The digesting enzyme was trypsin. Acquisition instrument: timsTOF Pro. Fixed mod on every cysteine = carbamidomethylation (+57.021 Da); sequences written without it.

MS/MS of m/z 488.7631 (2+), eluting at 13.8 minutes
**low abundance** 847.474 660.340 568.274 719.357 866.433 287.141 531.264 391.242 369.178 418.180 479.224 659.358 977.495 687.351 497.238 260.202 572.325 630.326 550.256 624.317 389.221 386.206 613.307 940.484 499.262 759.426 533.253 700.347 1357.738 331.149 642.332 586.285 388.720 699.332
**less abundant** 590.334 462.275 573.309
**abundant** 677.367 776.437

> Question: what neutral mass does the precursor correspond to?
That works out to 975.512 Da: (m/z − 1.00728) × 2.

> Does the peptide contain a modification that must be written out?
No, none to report.

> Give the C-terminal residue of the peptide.
That is lysine (K).

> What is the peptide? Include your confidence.
EAVSQAMLK 99%

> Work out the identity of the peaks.
y3	391.24
y4	462.28
y5	590.33
y6	677.37
y7	776.44
y7 2+	388.72
y8	847.47
b6	586.29
y5-NH3	573.31
y6-H2O	659.36
y6-NH3	660.34
b4-H2O	369.18
b5-H2O	497.24
b6-H2O	568.27
int. AVSQ	386.21
int. SQAM	418.18

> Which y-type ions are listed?
y3, y4, y5, y6, y7 and y8.

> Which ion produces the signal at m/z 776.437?
Peak m/z 776.437 -> y7: the last 7 residues (VSQAMLK), charge 1+.

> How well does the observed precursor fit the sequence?
The error is +5.9 ppm relative to the theoretical m/z of 488.7602.

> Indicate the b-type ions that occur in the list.
b6.